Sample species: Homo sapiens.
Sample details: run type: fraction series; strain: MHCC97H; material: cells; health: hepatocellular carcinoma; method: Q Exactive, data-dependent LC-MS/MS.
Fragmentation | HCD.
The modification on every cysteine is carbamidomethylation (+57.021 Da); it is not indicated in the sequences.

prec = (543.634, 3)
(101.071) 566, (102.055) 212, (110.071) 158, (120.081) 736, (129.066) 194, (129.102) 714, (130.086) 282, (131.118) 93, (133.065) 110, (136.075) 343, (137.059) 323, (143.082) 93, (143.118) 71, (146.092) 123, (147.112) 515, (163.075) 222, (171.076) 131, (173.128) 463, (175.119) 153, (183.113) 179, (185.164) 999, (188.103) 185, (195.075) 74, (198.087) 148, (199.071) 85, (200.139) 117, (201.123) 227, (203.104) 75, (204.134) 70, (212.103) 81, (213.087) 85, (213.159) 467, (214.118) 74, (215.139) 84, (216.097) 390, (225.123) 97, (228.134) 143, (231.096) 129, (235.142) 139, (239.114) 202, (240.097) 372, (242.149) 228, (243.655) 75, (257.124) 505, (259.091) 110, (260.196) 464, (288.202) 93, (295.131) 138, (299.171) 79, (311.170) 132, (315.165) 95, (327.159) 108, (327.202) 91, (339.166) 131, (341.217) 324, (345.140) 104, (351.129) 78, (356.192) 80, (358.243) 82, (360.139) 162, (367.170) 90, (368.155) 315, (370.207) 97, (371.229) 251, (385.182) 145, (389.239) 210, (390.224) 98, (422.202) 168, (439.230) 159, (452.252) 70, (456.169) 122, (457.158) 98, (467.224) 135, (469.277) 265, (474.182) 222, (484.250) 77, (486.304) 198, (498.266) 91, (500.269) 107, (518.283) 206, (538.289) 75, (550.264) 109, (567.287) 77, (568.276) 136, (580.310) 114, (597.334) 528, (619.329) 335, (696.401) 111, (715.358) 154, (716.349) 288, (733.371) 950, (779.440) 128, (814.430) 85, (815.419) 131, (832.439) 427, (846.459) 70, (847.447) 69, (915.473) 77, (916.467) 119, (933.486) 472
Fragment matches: 101.071 is Q immonium, 102.055 is E immonium, 129.102 is y1-18, 130.086 is y1-17, 147.112 is y1, 185.164 is a2, 213.159 is b2, 260.196 is y2, 315.165 is TVN internal, 341.217 is b3, 345.140 is NTE internal, 356.192 is QQV internal, 360.139 is TEE internal, 370.207 is LQQ internal, 371.229 is y3-18, 385.182 is QQQ internal, 389.239 is y3, 452.252 is b4-17, 469.277 is b4, 474.182 is NTEE internal, 484.250 is QQQV internal, 498.266 is LQQQ internal, 500.269 is y4-18, 518.283 is y4, 580.310 is b5-17, 597.334 is b5, 619.329 is y5, 696.401 is b6, 715.358 is y6-18, 716.349 is y6-17, 733.371 is y6, 779.440 is b7-18, 814.430 is y7-18, 815.419 is y7-17, 832.439 is y7, 915.473 is y8-18, 916.467 is y8-17, 933.486 is y8
Peptide call: VLQQQVTVNTEELK
Probability correct: 99%
Elemental formula: C70H121N19O25
Monoisotopic mass: 1627.8781 Da
Intensity explained: 52%
Bonds covered: 12 of 13
From protein: Keratin, type I cytoskeletal 20 (KRT20, P35900)
Position in protein: 267-280
Protein's organism: Homo sapiens
Observed mass: 1627.880 Da
Residues the ladder does not order: V1-L2